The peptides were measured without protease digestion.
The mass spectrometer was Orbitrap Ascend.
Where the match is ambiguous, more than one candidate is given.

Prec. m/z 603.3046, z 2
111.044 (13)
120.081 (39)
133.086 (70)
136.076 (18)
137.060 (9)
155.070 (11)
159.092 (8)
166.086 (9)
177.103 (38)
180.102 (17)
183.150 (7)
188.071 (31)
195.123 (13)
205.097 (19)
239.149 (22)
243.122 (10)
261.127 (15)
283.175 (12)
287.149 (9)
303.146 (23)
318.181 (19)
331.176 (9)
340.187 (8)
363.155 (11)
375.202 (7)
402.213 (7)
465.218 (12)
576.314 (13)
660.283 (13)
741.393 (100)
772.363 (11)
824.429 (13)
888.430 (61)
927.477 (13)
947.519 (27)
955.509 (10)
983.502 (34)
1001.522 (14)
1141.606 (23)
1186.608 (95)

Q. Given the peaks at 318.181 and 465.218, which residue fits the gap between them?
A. Difference 147.037, in line with methionine (M) with oxidation (residue mass 147.035).

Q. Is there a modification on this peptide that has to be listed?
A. Yes. On the peptide: oxidation on M4.

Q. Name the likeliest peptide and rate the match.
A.
  GFIM[Oxidation]PIEVHF (prob. 99%)

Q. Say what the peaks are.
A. y1 = 166.086; y2 = 303.146; y3 = 402.213; y6 = 741.393; y7 = 888.430; y8 = 1001.522; b2 = 205.097; b3 = 318.181; b4 = 465.218; y7-64 = 824.429; y8-18 = 983.502; a2 = 177.103; internal-IM[Oxidation] = 261.127; internal-PIE = 340.187; internal-PIEVH = 576.314; F immonium = 120.081